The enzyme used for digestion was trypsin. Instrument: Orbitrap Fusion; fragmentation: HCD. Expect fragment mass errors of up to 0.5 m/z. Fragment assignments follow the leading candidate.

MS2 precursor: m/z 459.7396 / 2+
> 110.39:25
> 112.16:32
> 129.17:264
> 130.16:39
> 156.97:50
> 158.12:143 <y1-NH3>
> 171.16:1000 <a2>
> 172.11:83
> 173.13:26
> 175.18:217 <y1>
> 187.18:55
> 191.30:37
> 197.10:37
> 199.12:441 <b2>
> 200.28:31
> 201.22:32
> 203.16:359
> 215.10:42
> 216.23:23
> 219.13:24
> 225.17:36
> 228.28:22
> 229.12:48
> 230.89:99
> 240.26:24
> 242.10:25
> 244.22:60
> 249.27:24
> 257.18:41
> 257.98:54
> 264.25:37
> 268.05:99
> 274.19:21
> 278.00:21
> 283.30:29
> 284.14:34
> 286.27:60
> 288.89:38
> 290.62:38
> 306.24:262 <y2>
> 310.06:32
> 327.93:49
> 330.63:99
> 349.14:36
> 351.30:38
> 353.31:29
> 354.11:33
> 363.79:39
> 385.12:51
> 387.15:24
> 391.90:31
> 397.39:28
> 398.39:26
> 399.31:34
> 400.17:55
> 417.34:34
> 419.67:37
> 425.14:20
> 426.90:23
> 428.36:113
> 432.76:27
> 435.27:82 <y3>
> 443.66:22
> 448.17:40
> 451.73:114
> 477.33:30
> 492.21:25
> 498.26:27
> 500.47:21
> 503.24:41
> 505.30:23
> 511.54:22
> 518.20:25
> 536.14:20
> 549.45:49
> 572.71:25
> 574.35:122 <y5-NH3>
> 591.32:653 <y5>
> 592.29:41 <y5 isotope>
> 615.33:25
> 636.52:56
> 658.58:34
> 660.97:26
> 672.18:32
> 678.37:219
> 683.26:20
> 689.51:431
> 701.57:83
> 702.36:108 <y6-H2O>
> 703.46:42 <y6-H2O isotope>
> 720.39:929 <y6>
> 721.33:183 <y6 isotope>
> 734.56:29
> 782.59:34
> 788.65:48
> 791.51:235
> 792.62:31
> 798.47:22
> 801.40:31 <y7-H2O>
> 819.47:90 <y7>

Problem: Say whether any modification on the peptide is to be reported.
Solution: None to report.

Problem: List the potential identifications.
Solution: VVEGVEMR (prob. 99%)

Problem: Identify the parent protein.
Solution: Alanine--tRNA ligase (alaS, A9W5Y4), residues 792 to 799.